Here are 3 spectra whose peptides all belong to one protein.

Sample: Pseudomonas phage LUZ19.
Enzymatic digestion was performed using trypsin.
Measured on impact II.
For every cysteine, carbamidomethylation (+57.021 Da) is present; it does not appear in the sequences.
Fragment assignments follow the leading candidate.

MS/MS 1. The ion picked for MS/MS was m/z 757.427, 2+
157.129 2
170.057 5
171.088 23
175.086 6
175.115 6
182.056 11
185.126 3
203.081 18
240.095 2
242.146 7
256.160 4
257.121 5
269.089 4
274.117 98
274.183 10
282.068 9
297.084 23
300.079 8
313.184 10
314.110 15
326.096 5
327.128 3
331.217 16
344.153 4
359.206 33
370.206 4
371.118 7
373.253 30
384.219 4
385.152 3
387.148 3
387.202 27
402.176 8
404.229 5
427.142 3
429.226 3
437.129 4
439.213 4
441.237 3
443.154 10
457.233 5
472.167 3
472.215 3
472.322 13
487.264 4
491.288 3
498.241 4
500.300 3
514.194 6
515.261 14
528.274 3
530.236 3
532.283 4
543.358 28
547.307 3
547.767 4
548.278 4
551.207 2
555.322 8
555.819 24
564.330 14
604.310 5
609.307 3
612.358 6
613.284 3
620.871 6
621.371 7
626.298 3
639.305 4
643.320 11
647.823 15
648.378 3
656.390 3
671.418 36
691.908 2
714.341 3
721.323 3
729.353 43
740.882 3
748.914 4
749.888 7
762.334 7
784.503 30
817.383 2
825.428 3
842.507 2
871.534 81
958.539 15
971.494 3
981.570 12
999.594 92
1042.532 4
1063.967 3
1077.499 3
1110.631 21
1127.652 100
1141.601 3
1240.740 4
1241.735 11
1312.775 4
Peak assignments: 274.18 [y2], 373.25 [y3], 472.32 [y4], 543.36 [y5], 671.42 [y6], 784.50 [y7], 871.53 [y8], 999.59 [y9], 500.30 [y9^2], 1127.65 [y10], 564.33 [y10^2], 1240.74 [y11], 620.87 [y11^2], 656.39 [y12^2], 691.91 [y13^2], 203.08 [b2], 274.12 [b3], 387.20 [b4], 515.26 [b5], 643.32 [b6], 971.49 [b9], 1042.53 [b10], 1141.60 [b11], 981.57 [y9-18], 491.29 [y9-18^2], 1110.63 [y10-17], 555.32 [y10-18^2], 555.82 [y10-17^2], 612.36 [y11-17^2], 498.24 [b5-17], 626.30 [b6-17], 825.43 [b8-18], 748.91 [precursor-17^2], 313.18 [int(AIQ)], 344.15 [int(QQS)], 370.21 [int(IQQ)], 621.37 [y11^2+i]
Ranking:
1) MAAIQQSLQAVVVR [99%]

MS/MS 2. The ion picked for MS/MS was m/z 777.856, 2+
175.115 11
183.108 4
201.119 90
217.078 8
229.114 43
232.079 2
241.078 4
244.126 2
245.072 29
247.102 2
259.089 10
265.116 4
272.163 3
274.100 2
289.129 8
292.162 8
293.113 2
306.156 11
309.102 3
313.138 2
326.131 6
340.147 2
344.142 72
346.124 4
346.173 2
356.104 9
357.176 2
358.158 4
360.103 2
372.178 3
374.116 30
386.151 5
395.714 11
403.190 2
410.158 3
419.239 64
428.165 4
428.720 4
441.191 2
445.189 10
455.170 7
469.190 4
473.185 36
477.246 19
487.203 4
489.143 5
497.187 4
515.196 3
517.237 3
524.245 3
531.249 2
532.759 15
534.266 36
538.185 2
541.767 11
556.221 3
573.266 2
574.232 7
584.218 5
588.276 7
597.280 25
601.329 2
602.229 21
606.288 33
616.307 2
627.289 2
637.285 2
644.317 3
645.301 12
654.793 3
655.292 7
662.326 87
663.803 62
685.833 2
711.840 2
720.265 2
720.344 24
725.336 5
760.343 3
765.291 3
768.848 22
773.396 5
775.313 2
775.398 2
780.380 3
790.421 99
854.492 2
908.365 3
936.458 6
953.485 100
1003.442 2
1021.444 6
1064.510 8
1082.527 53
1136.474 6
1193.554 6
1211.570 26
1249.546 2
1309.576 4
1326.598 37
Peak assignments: 175.12 [y1], 306.16 [y2], 419.24 [y3], 534.27 [y4], 662.33 [y5], 790.42 [y6], 395.71 [y6^2], 953.49 [y7], 477.25 [y7^2], 1082.53 [y8], 541.77 [y8^2], 1211.57 [y9], 606.29 [y9^2], 1326.60 [y10], 663.80 [y10^2], 720.34 [y11^2], 229.11 [b2], 344.14 [b3], 473.19 [b4], 602.23 [b5], 765.29 [b6], 1021.44 [b8], 1136.47 [b9], 1249.55 [b10], 289.13 [y2-17], 517.24 [y4-17], 644.32 [y5-18], 645.30 [y5-17], 773.40 [y6-17], 936.46 [y7-17], 1064.51 [y8-18], 532.76 [y8-18^2], 1193.55 [y9-18], 597.28 [y9-18^2], 1309.58 [y10-17], 654.79 [y10-18^2], 655.29 [y10-17^2], 326.13 [b3-18], 584.22 [b5-18], 1003.44 [b8-18], 445.19 [a4], 574.23 [a5], 768.85 [precursor-18^2], 259.09 [int(EE)], 265.12 [int(EY-28)], 292.16 [int(YK)], 293.11 [int(EY)], 340.15 [int(LDE-18)], 357.18 [int(QDL)], 358.16 [int(LDE)], 374.12 [int(DEE)], 487.20 [int(LDEE)]
Ranking:
1) DLDEEYKQDLMR [99%]

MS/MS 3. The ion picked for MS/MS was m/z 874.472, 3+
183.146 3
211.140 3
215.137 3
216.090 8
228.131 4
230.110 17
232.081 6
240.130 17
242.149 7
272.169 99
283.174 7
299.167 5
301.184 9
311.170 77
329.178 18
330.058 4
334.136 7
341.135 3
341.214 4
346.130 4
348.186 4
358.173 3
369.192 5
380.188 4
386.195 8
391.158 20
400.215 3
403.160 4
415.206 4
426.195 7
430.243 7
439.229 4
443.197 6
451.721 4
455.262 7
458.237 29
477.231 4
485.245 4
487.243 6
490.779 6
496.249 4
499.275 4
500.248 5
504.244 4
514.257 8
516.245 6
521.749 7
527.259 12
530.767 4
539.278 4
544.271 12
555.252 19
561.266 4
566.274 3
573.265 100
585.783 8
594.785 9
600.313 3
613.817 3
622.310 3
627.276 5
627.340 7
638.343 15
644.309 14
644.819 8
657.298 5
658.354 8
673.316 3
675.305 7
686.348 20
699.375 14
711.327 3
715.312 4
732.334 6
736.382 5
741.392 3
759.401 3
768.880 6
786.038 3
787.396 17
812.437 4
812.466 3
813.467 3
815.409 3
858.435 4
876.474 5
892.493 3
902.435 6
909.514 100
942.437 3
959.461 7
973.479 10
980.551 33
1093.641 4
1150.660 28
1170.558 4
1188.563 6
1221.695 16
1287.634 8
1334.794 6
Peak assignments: 272.17 [y2], 699.38 [y6], 812.47 [y7], 909.51 [y8], 455.26 [y8^2], 980.55 [y9], 490.78 [y9^2], 1093.64 [y10], 1150.66 [y11], 1221.70 [y12], 1334.79 [y13], 230.11 [b3], 329.18 [b4], 544.27 [b6], 675.31 [b7], 902.44 [b9], 973.48 [b10], 1188.56 [b12], 1287.63 [b13], 369.19 [y3-18], 892.49 [y8-17], 311.17 [b4-18], 439.23 [b5-18], 657.30 [b7-18], 1170.56 [b12-18], 242.15 [int(QL)]
Ranking:
1) SAAVQSMLNASQVIAGLAPIAQLDPR [99%]

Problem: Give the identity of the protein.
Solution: Head-tail connector protein (gp30, A9J7B4).

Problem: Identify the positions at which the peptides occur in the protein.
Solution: DLDEEYKQDLMR (176-187), MAAIQQSLQAVVVR (326-339), SAAVQSMLNASQVIAGLAPIAQLDPR (422-447).

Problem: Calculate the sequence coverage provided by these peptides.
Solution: Covered: 52 of 510 residues = 10%.